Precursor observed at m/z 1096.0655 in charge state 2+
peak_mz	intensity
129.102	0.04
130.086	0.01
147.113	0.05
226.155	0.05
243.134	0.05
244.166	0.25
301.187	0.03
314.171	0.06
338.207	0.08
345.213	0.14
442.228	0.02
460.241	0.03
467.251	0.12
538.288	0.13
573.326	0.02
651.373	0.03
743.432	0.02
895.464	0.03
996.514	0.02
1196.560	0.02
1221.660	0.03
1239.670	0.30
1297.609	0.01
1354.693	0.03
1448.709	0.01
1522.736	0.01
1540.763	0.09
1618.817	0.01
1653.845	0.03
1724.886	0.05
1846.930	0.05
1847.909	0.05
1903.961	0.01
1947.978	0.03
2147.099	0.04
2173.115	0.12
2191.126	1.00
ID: [-17.0265]-QILEAIGEDPNREGLLDTPK
Conf.: high
Also possible: n/a
Mods: cyclisation to pyroglutamate on the N-terminus
Formula: C95H155N25O34
Calculated monoisotopic mass: 2190.1168 Da
Share of listed intensity explained: 89%
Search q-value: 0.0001
Residues the ladder does not order: Q1-L3, G7-E8, P10-E13, G14-L15
Fragment annotation: 129.102 (y1-H2O); 130.086 (y1-NH3); 147.113 (y1); 226.155 (y2-H2O); 243.134 (internal LE); 244.166 (y2); 314.171 (internal LEA); 338.207 (b3); 345.213 (y3); 442.228 (y4-H2O); 460.241 (y4); 467.251 (b4); 538.288 (b5); 573.326 (y5); 651.373 (b6); 743.432 (y7); 1221.660 (y11-H2O); 1239.670 (y11); 1354.693 (y12); 1448.709 (b13); 1540.763 (y14); 1618.817 (b15); 1653.845 (y15); 1724.886 (y16); 1846.930 (b17); 1947.978 (b18); 2191.126 (parent)

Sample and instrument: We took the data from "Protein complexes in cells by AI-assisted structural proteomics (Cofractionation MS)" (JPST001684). Sample source (organism): Bacillus subtilis subsp. subtilis str. 168. The sample: strain: 168. Proteins were proteolysed with trypsin. Instrument = Q Exactive.